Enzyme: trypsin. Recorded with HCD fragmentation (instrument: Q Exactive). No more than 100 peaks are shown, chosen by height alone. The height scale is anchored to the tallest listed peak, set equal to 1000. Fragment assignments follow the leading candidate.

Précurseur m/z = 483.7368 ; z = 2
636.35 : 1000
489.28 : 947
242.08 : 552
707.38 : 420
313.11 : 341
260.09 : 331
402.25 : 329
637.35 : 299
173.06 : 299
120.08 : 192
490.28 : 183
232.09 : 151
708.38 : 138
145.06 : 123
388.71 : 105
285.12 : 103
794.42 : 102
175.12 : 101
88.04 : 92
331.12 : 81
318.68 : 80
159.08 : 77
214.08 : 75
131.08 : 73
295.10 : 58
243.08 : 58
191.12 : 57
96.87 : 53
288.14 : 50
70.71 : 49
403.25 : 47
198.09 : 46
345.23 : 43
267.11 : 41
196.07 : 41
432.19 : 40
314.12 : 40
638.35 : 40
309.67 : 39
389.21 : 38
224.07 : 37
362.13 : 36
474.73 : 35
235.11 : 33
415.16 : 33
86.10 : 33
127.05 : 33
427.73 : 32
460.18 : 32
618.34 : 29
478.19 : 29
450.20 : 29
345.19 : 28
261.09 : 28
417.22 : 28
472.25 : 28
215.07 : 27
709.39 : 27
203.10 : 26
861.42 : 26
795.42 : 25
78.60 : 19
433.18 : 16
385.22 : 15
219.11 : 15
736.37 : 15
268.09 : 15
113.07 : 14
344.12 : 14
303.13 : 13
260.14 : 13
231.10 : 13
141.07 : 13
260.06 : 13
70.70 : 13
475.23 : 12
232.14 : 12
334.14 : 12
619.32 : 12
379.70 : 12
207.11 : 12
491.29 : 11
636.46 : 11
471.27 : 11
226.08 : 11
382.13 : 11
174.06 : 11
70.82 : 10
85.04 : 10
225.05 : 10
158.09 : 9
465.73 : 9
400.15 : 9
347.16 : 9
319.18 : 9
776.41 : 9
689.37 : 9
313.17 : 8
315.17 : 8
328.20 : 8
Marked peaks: {"86.10": "immonium L/I", "88.04": "a1", "120.08": "immonium F", "131.08": "SA-CO internal", "141.07": "SA-H2O internal", "145.06": "a2", "158.09": "y1-NH3", "159.08": "SA internal", "173.06": "b2", "174.06": "b2 13C", "175.12": "y1", "191.12": "AF-CO internal", "207.11": "FS-CO internal", "219.11": "AF internal", "232.09": "a3", "235.11": "FS internal", "242.08": "b3-H2O", "243.08": "b3-H2O 13C", "260.09": "b3", "261.09": "b3 13C", "303.13": "a4", "309.67": "y6-H2O^2", "313.11": "b4-H2O", "314.12": "b4-H2O 13C", "315.17": "SGGL internal", "318.68": "y6^2", "319.18": "y6^2 13C", "328.20": "y3-NH3", "331.12": "b4", "345.19": "y7-H2O^2", "345.23": "y3", "385.22": "y4-NH3", "388.71": "y8-H2O^2", "389.21": "y8-H2O^2 13C", "402.25": "y4", "403.25": "y4 13C", "417.22": "y9-H2O^2", "450.20": "a5", "460.18": "b5-H2O", "471.27": "y5-H2O", "472.25": "y5-NH3", "474.73": "precursor-H2O^2", "475.23": "precursor-H2O^2 13C", "478.19": "b5", "489.28": "y5", "490.28": "y5 13C", "491.29": "y5 13C2", "618.34": "y6-H2O", "619.32": "y6-NH3", "636.35": "y6", "637.35": "y6 13C", "638.35": "y6 13C2", "689.37": "y7-H2O", "707.38": "y7", "708.38": "y7 13C", "709.39": "y7 13C2", "776.41": "y8-H2O", "794.42": "y8", "795.42": "y8 13C"}
Match: DGSAFSGGLR, 0.99
Modifications: none; Calculated monoisotopic mass: 965.4567 Da; Explained intensity: 86%; Bonds covered: 7 of 9; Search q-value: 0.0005; Order not fixed by the main ion series: D1-G2, G8-L9